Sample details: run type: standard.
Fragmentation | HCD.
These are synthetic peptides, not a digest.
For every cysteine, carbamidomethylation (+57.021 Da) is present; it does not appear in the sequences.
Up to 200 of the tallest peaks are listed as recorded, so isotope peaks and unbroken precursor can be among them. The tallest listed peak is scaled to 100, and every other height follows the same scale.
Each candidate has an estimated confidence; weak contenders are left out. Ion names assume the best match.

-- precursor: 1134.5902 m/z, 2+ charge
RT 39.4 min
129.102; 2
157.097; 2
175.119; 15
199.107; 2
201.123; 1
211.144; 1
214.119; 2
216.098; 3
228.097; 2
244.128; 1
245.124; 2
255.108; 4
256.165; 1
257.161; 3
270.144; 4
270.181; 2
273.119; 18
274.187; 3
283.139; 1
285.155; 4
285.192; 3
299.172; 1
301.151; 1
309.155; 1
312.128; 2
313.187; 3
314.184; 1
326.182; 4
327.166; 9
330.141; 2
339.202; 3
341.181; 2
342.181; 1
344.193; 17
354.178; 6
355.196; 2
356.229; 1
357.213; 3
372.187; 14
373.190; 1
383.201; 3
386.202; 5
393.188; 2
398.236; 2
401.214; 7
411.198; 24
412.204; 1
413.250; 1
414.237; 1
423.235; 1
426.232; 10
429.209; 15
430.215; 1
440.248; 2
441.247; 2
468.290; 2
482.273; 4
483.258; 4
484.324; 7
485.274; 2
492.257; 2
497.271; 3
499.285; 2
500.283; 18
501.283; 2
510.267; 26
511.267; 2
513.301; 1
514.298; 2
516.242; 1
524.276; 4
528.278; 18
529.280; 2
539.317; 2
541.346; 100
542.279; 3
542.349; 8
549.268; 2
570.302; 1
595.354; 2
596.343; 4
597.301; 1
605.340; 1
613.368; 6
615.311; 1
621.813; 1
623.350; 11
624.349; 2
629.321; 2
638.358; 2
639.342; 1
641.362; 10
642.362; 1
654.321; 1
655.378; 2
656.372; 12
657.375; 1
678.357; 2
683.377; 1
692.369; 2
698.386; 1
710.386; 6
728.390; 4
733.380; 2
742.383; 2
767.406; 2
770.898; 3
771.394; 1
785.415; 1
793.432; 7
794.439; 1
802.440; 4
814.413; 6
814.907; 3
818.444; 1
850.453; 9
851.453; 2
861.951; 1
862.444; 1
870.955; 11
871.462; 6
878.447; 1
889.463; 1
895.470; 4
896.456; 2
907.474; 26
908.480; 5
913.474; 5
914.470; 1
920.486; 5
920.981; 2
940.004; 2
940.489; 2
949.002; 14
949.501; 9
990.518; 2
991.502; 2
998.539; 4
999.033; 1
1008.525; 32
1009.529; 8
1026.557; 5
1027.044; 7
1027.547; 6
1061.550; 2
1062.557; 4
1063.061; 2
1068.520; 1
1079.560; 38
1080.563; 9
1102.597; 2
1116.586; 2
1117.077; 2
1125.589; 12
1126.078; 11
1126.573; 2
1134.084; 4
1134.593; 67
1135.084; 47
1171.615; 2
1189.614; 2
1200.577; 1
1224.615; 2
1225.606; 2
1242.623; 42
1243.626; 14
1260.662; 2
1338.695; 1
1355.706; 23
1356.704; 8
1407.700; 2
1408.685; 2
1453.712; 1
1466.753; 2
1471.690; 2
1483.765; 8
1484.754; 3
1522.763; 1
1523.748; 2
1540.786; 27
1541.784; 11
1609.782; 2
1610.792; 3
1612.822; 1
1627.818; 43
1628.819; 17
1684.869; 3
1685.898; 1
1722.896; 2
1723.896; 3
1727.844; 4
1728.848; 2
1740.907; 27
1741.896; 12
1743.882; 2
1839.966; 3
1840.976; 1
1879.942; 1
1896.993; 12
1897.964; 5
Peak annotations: 175.119 [y1+]; 274.187 [y2+]; 484.324 [y4+]; 541.346 [y5+]; 656.372 [y6+]; 793.432 [y7+]; 850.453 [y8+]; 907.474 [y9+]; 1008.525 [y10+]; 1079.560 [y11+]; 1242.623 [y12+]; 621.813 [y12++]; 1355.706 [y13+]; 678.357 [y13++]; 1483.765 [y14+]; 742.383 [y14++]; 1540.786 [y15+]; 770.898 [y15++]; 1627.818 [y16+]; 814.413 [y16++]; 1740.907 [y17+]; 870.955 [y17++]; 1839.966 [y18+]; 920.486 [y18++]; 1896.993 [y19+]; 949.002 [y19++]; 998.539 [y20++]; 1027.044 [y21++]; 1062.557 [y22++]; 216.098 [b3+]; 273.119 [b4+]; 372.187 [b5+]; 429.209 [b6+]; 528.278 [b7+]; 641.362 [b8+]; 728.390 [b9+]; 785.415 [b10+]; 913.474 [b11+]; 1026.557 [b12+]; 1189.614 [b13+]; 1260.662 [b14+]; 1727.844 [b19+]; 257.161 [y2-NH3+]; 638.358 [y6-H2O+]; 639.342 [y6-NH3+]; 889.463 [y9-H2O+]; 990.518 [y10-H2O+]; 991.502 [y10-NH3+]; 1061.550 [y11-H2O+]; 1224.615 [y12-H2O+]; 733.380 [y14-H2O++]; 1522.763 [y15-H2O+]; 1523.748 [y15-NH3+]; 1610.792 [y16-NH3+]; 1722.896 [y17-H2O+]; 861.951 [y17-H2O++]; 940.489 [y19-NH3++]; 255.108 [b4-H2O+]; 354.178 [b5-H2O+]; 411.198 [b6-H2O+]; 510.267 [b7-H2O+]; 623.350 [b8-H2O+]; 710.386 [b9-H2O+]; 767.406 [b10-H2O+]; 895.470 [b11-H2O+]; 1171.615 [b13-H2O+]; 245.124 [a4+]; 344.193 [a5+]; 401.214 [a6+]; 500.283 [a7+]; 613.368 [a8+]; 1125.589 [precursor-H2O++]; 1134.593 [precursor++]; 129.102 [internal GV-CO]; 157.097 [internal GV]; 201.123 [internal LS]; 211.144 [internal PL]; 214.119 [internal GVG]; 256.165 [internal VGV]; 270.181 [internal GVL]; 285.155 [internal GAGV]; 299.172 [internal GQL]; 313.187 [internal GVGV]; 357.213 [internal GVLS]; 386.202 [internal LSGQ]; 373.190 [b5+ iso1]; 412.204 [b6-H2O+ iso1]; 430.215 [b6+ iso1]; 501.283 [a7+ iso1]; 511.267 [b7-H2O+ iso1]; 529.280 [b7+ iso1]; 542.349 [y5+ iso1]; 624.349 [b8-H2O+ iso1]; 642.362 [b8+ iso1]; 657.375 [y6+ iso1]; 771.394 [y15++ iso1]; 794.439 [y7+ iso1]; 851.453 [y8+ iso1]; 871.462 [y17++ iso1]; 908.480 [y9+ iso1]; 914.470 [b11+ iso1]; 920.981 [y18++ iso1]; 949.501 [y19++ iso1]; 999.033 [y20++ iso1]; 1009.529 [y10+ iso1]; 1027.547 [y21++ iso1]; 1063.061 [y22++ iso1]; 1080.563 [y11+ iso1]; 1243.626 [y12+ iso1]; 1356.704 [y13+ iso1]; 1541.784 [y15+ iso1]; 1628.819 [y16+ iso1]; 1723.896 [y17-H2O+ iso1]; 1728.848 [b19+ iso1]; 1741.896 [y17+ iso1]; 1840.976 [y18+ iso1]
Suggested sequence: SGAGVGVLSGQLYATGGHDGPLVR
Confidence: 0.99
Other candidates: -
Mods: none
Chemical formula: C98H158N30O32
Monoisotopic mass: 2267.1658 Da
Mass error: +0.0 ppm
Explained intensity: 81%
Backbone bonds with an ion: 21 of 23
Precursor neutral mass: 2267.166 Da
Stretches of unproven order: S1-G2, P21-L22